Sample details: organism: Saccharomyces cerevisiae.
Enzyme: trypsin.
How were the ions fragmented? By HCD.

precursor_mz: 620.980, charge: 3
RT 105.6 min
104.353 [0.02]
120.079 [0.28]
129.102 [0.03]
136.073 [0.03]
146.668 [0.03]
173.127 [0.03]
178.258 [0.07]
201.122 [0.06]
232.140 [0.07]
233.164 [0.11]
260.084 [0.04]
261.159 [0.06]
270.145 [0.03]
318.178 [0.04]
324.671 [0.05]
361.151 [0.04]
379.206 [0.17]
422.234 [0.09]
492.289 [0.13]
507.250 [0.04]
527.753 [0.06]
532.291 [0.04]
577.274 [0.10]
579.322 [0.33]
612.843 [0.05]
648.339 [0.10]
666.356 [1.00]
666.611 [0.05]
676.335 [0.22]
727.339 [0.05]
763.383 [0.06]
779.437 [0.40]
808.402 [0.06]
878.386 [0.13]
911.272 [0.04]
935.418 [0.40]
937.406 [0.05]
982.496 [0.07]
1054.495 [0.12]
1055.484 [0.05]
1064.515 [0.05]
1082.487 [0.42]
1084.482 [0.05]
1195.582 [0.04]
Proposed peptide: YRGEAVSDGFLSSLFGR - high
Theoretical neutral mass: 1859.9166 Da
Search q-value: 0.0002
Precursor neutral mass: 1859.918 Da
Order not fixed by the main ion series: Y1-A5, G16-R17
Matched peaks:
232.140,y2
379.206,y3
492.289,y4
579.322,y5
666.356,y6
779.437,y7
577.274,b5
676.335,b6
763.383,b7
878.386,b8
935.418,b9
1082.487,b10
1195.582,b11
648.339,y6-18
324.671,y6-18^2+
1054.495,a10
173.127,int LS-28
201.122,int LS
233.164,int FL-28
260.084,int SDG
261.159,int FL
318.178,int GFL
120.079,immonium F
136.073,immonium Y